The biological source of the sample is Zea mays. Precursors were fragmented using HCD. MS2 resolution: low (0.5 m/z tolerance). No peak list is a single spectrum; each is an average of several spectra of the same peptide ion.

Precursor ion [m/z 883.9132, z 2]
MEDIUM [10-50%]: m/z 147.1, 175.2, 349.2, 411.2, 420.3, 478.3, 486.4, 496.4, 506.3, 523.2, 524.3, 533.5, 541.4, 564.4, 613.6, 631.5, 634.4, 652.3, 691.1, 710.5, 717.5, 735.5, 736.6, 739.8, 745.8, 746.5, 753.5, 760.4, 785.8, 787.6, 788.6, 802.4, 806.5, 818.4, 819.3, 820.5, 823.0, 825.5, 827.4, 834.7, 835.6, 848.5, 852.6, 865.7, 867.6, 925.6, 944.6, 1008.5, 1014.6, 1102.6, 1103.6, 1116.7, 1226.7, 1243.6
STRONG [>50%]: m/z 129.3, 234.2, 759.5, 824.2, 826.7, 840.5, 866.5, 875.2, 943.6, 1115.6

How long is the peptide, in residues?
Peptide length = 16 residues.

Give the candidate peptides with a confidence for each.
EEQHQTAPSPELADSK, probability 0.99

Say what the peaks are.
y1 at 147.1 | y2 at 234.2 | y3 at 349.2 | y4 at 420.3 | b4-18 at 506.3 | b4 at 524.3 | y5 at 533.5 | b5-18 at 634.4 | b5 at 652.3 | y13^2 at 691.1 | b6 at 753.5 | y7 at 759.5 | y7+i at 760.4 | b7-18 at 806.5 | y15^2 at 819.3 | parent-18^2 at 875.2 | y9-18 at 925.6 | y9 at 943.6 | y9+i at 944.6 | b9 at 1008.5 | y10 at 1014.6 | y11 at 1115.6 | y11+i at 1116.7 | y12-17 at 1226.7 | y12 at 1243.6

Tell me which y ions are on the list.
y1, y2, y3, y4, y5, y7, y9, y10, y11, y12, y13 and y15.